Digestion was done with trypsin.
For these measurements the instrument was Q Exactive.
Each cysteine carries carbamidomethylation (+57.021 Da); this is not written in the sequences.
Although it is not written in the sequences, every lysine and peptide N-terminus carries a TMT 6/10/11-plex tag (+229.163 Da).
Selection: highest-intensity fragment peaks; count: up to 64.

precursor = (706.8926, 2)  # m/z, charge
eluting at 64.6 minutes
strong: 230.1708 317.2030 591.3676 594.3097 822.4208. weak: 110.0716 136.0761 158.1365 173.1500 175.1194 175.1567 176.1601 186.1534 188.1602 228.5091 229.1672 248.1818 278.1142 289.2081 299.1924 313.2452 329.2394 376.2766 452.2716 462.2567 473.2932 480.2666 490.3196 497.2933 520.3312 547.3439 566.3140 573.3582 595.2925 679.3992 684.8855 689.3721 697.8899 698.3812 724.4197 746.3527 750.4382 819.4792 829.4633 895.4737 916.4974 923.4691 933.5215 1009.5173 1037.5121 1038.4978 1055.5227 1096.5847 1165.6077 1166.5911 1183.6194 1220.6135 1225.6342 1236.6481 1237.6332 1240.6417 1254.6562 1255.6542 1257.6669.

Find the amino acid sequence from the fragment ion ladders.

Precursor record: m/z 706.8926 | charge 2+ | neutral mass 1411.771 Da.

Reading the y ions from the C-terminus, with water plus a proton (19.018) as the start:
y1 376.2766: +357.2588 = K(+229.16)
y2 490.3196: +114.0430 = N
y3 591.3676: +101.0480 = T
y5 819.4792: +228.1116 = a gap that may be D + L/I, or E + V, or M + P (this step gives no order)
y6 933.5215: +114.0423 = N
y7 1096.5847: +163.0632 = Y
MH+ - last y ion: 316.19 = S with the terminal +229.16

The b ladder begins at 1.007 (a proton) and is read from the N-terminus:
b1 317.2030: +316.1957 = S with the terminal +229.16
b2 480.2666: +163.0636 = Y
b3 594.3097: +114.0431 = N
b5 822.4208: +228.1111 = a gap that may be D + L/I, or E + V, or M + P (this step gives no order)
b6 923.4691: +101.0483 = T
b7 1037.5121: +114.0430 = N
Going from the last b ion to the whole peptide (MH+ minus water): 357.26 = K(+229.16)

These steps get as far as SYN[228.1111]TNK, leaving the gaps open.

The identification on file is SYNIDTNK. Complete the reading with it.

228.1111: ID, 228.111 by calculation
Whole peptide: calculated 1411.771 Da, measured 1411.771.

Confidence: high, 99%
Annotation: 230.17 cleaved tag, 822.42 b5, 594.31 b3, 591.37 y3, 317.20 b1, 376.28 y1, 480.27 b2, 490.32 y2, 452.27 a2, 289.21 a1, 566.31 a3, 1096.58 y7, 933.52 y6, 1037.51 b7, 698.38 p-NH3++, 923.47 b6, 819.48 y5, 136.08 imm. Y, 697.89 p-H2O++, 473.29 y2-NH3, 278.11 YN internal, 916.50 y6-NH3, 462.26 b2-H2O, 895.47 a6, 1009.52 a7, 573.36 y3-H2O